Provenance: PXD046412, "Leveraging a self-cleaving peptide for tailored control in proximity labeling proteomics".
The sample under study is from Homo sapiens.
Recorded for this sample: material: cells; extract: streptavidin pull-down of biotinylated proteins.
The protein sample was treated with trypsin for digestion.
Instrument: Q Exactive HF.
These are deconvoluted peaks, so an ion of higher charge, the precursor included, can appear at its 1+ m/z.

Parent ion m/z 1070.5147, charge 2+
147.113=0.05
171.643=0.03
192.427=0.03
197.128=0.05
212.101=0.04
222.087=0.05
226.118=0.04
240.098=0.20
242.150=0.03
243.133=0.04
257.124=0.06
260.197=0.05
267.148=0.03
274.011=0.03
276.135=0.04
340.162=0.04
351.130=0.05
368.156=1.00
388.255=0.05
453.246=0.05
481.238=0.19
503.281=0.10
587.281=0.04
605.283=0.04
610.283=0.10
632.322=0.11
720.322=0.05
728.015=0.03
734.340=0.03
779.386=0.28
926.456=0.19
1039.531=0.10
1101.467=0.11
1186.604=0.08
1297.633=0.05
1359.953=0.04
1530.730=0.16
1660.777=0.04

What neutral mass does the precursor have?
2139.015 Da, calculated as (m/z − 1.00728) × 2.

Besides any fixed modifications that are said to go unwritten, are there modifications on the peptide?
Yes. Reportable: cyclisation to pyroglutamate on the N-terminus.

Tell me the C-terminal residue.
That is lysine (K).

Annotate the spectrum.
| m/z | ion |
|---|---|
| 147.113 | y1 |
| 212.101 | a2 |
| 222.087 | b2-H2O |
| 240.098 | b2 |
| 242.150 | int(QL) |
| 243.133 | int(LE) |
| 257.124 | int(QQ) |
| 260.197 | y2 |
| 276.135 | int(QF) |
| 340.162 | a3 |
| 351.130 | b3-NH3 |
| 368.156 | b3 |
| 388.255 | y3 |
| 453.246 | a4 |
| 481.238 | b4 |
| 503.281 | y4 |
| 610.283 | b5 |
| 632.322 | y5 |
| 779.386 | y6 |
| 926.456 | y7 |
| 1039.531 | y8 |
| 1101.467 | b9 |
| 1186.604 | y9 |
| 1297.633 | y10-NH3 |
| 1530.730 | y12 |

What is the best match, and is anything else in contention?
(pyro)-QQQLESEQFLFFEDQLK
Match confidence: confident

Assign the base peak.
Ion b3 is the peak at m/z 368.156: the first 3 residues (QQQ), charge 1+.